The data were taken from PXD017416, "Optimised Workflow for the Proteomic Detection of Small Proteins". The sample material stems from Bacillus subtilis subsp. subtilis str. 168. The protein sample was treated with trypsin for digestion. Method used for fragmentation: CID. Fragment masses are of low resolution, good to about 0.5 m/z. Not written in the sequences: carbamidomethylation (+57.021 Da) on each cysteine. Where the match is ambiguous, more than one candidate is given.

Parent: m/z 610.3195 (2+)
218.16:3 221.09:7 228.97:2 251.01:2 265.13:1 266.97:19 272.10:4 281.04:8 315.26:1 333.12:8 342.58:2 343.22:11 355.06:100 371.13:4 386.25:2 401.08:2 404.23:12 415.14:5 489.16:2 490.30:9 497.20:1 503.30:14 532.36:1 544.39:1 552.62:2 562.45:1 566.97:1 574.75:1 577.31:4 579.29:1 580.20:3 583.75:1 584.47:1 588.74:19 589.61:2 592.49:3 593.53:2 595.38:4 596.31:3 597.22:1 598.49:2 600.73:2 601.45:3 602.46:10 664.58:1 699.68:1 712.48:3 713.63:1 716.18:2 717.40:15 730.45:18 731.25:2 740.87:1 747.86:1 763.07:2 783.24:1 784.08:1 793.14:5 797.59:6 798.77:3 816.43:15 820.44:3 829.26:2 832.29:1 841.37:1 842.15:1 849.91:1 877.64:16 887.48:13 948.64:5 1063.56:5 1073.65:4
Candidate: (carb)-LDAFQVVADAK
Probability correct: 90%
Theoretical neutral mass: 1218.6245 Da; Precursor mass error: -0.0 ppm; Bonds covered: 10 of 10; Protein match: 3D-(3,5/4)-trihydroxycyclohexane-1,2-dione hydrolase (iolD, P42415)
Peak assignments: y7 730.45 | y8 877.64 | b7 816.43 | b6 717.40 | y5 503.30 | b8 887.48 | y4 404.23 | b3 343.22 | y6 602.46 | b4 490.30 | y3 333.12 | y9 948.64 | y10 1063.56 | b2 272.10 | b10 1073.65 | y2 218.16 | y7-H2O 712.48 | y7-H2O isotope 713.63